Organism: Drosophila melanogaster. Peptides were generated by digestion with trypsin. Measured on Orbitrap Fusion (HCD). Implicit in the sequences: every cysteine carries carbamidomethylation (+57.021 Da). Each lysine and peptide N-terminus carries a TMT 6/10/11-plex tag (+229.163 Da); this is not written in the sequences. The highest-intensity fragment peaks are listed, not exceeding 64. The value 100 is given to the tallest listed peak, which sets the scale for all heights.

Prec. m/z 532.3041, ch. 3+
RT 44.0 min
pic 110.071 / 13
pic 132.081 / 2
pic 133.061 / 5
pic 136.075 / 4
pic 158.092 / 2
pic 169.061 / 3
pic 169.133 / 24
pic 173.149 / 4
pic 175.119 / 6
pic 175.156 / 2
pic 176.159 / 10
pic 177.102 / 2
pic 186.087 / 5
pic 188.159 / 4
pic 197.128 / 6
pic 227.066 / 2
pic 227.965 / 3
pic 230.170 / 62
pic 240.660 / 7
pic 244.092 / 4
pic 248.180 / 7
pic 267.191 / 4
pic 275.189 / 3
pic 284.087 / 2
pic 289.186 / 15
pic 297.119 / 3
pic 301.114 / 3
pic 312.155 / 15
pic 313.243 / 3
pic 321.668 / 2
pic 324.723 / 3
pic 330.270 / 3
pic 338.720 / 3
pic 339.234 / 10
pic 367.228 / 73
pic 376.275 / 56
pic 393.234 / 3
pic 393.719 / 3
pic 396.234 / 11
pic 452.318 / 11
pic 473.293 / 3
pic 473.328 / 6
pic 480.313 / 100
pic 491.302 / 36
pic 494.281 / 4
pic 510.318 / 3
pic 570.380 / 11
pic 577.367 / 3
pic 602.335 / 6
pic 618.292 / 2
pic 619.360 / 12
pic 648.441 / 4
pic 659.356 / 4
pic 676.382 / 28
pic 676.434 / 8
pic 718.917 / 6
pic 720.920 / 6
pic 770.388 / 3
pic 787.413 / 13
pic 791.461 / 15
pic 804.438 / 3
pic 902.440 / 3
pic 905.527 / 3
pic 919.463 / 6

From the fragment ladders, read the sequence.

The precursor at m/z 532.3041 with charge 3+ has a neutral mass of 1593.890 Da.

Reading from the C-terminal end, the y series starts at water plus a proton (19.018):
y1 376.275: +357.257 = K(+229.16)
y2 491.302: +115.027 = D
y3 619.360: +128.058 = Q
y4 676.382: +57.022 = G
y5 804.438: +128.056 = Q
y6 919.463: +115.025 = D
From the final y ion to the whole peptide (MH+): 675.43 = residues not identified by this step

b series, N-terminal end first, starting from the mass of a proton (1.007):
b1 367.228: +366.221 = H with the terminal +229.16
b2 480.313: +113.085 = L/I
b3 577.367: +97.054 = P
b4 676.434: +99.067 = V
b5 791.461: +115.027 = D

The spectrum matches HLPVDQGQDK, whose calculated mass is 1593.888 Da. The masses do not tell L from I, so that choice is not read from the ladders.

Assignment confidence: 99%
Fragment matches:
376.275 → y1
491.302 → y2
619.360 → y3
676.382 → y4
804.438 → y5
919.463 → y6
367.228 → b1
480.313 → b2
240.660 → b2^2
577.367 → b3
289.186 → b3^2
676.434 → b4
338.720 → b4^2
791.461 → b5
396.234 → b5^2
473.293 → y2-H2O
602.335 → y3-NH3
659.356 → y4-NH3
787.413 → y5-NH3
393.719 → y5-H2O^2
902.440 → y6-NH3
339.234 → a1
452.318 → a2
648.441 → a4
158.092 → internal QG-CO
169.133 → internal PV-CO
186.087 → internal QG
197.128 → internal PV
244.092 → internal DQ
301.114 → internal DQG
312.155 → internal PVD
110.071 → H immonium
230.170 → whole tag